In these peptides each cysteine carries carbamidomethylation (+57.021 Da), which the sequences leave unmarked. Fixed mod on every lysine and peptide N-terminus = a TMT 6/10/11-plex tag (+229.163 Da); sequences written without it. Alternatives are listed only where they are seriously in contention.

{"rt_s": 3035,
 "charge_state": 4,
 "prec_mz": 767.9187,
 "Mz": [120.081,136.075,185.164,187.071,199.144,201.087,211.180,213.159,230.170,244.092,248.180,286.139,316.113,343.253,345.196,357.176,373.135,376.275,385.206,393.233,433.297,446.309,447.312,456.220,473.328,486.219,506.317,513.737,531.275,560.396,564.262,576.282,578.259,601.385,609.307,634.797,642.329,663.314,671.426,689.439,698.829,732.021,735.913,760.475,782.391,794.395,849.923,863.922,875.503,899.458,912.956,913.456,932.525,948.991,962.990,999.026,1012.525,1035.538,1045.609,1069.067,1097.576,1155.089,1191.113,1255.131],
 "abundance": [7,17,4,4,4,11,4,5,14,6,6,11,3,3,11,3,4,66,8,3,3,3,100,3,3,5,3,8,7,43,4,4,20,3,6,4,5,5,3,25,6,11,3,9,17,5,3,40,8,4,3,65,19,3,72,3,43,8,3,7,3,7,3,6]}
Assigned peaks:
mz,ion
376.28,y1
447.31,y2
560.40,y3
689.44,y4
760.48,y5
875.50,y6
932.53,y7
1045.61,y8
345.20,b1
531.28,b2
863.92,b14²⁺
913.46,b15²⁺
962.99,b16²⁺
1012.53,b17²⁺
1069.07,b18²⁺
1097.58,b19²⁺
1155.09,b20²⁺
1255.13,b22²⁺
671.43,y4-H2O
185.16,internal-VL-CO
187.07,internal-EG
199.14,internal-VV
201.09,internal-AE
213.16,internal-VL
244.09,internal-GDA
286.14,internal-LGD
316.11,internal-EGE
357.18,internal-LGDA
373.14,internal-GDAE
385.21,internal-VLGD
136.08,Y immonium
230.17,whole tag
Matches:
#1 DWPGPAEGERPAAYVVVLGDAEIAK [99%]
Modified residues: only the fixed ones
Matched intensity: 79%
Bonds covered: 13 of 24
Taxon: Oceanidesulfovibrio marinus
Order not fixed by the main ion series: P3-Y14

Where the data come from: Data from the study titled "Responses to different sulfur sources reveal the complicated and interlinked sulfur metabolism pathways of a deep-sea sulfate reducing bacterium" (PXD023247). The origin of the sample is Oceanidesulfovibrio marinus. Sample details: run type: fraction series; strain: CS1; material: cells. Proteolytic enzyme: trypsin. Acquired on Q Exactive Plus with HCD.